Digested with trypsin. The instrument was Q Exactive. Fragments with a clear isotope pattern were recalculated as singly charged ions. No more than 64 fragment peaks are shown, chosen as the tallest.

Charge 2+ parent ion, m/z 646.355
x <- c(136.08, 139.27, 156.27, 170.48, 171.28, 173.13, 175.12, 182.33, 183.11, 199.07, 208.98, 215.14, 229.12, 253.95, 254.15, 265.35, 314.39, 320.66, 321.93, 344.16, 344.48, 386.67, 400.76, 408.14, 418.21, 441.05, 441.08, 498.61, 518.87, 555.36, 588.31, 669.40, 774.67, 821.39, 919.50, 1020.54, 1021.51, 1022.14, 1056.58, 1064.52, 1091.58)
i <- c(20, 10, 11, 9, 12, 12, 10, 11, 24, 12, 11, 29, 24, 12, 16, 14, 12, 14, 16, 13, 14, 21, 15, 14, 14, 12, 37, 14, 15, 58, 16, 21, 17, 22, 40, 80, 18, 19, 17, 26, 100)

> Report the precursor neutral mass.
That works out to 1290.695 Da: (m/z − 1.00728) × 2.

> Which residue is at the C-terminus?
Arginine, R.

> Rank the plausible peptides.
VTATSYNPVIAR
Est. probability: 99%

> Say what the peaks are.
mz,ion
136.08,imm Y
173.13,a2
175.12,y1
183.11,b2-18
254.15,b3-18
555.36,y5
669.40,y6
919.50,y8
1020.54,y9
1091.58,y10